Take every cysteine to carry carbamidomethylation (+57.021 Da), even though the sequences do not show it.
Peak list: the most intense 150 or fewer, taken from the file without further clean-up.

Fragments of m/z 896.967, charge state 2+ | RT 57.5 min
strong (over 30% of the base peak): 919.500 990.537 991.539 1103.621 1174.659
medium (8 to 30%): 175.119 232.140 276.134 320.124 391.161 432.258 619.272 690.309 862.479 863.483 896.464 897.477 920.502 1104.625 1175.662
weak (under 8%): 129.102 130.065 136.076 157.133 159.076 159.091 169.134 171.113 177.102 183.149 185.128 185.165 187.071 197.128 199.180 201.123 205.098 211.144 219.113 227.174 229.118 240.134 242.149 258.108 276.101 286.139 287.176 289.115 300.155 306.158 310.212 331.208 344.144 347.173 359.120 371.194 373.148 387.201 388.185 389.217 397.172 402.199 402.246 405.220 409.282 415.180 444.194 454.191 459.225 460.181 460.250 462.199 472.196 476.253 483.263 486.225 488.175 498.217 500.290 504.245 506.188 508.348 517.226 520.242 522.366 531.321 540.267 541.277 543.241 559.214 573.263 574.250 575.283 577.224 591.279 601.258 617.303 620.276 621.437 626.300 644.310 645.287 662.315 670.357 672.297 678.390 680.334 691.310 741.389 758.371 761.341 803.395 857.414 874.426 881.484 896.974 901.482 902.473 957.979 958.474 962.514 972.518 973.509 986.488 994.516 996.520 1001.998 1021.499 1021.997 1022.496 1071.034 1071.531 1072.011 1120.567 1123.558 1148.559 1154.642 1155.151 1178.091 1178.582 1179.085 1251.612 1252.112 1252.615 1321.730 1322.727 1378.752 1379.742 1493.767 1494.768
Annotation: y1 +R = 175.119; y2 +G = 232.140; y3 +V = 331.208; y4 +T = 432.258; y5 +V = 531.321; y6 +F = 678.390; y8 +PS = 862.479; y9 +G = 919.500; y9++ = 460.250; y10 +A = 990.537; y11 +I = 1103.621; y12 +A = 1174.659; y13 +F = 1321.730; y14 +G = 1378.752; y15 +D = 1493.767; b2 +AD = 187.071; b3 +L = 300.155; b4 +D = 415.180; b6 +GF = 619.272; b7 +A = 690.309; b8 +I = 803.395; b9 +A = 874.426; y9-H2O = 901.482; y9-NH3 = 902.473; y10-H2O = 972.518; y10-NH3 = 973.509; b4-H2O = 397.172; b5-H2O = 454.191; b6-H2O = 601.258; b7-H2O = 672.297; a2 = 159.076; a6 = 591.279; a7 = 662.315; internal AI-CO = 157.133; internal GF-CO = 177.102; internal AI = 185.128; internal VT = 201.123; internal GF = 205.098; internal FA = 219.113; internal DL = 229.118; internal IAG = 242.149; internal GFA = 276.134; internal LDG = 286.139; internal DGF = 320.124; internal DLD = 344.144; internal GFAI = 389.217; internal DGFA = 391.161; b6 13C = 620.276; b7 13C = 691.310; y8 13C = 863.483; y9 13C = 920.502; y10 13C = 991.539; y11 13C = 1104.625; y12 13C = 1175.662; y13 13C = 1322.727; y15 13C = 1494.768
Shortlist:
1) ADLDGFAIAGPSFVTVGR, almost certain
Calculated monoisotopic mass: 1791.9155 Da
Bond coverage: 15 of 17
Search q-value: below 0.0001
Protein match: N5,N10-methylenetetrahydromethanopterin reductase-related protein (FRAAL4774, Q0RGH2)
Protein positions: 208-225
Protein's organism: Frankia alni
Precursor neutral mass: 1791.919 Da

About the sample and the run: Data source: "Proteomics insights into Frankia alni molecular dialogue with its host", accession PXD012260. Source species: Frankia alni ACN14a. Digestion of the proteins employed trypsin. Analysis was carried out on Q Exactive.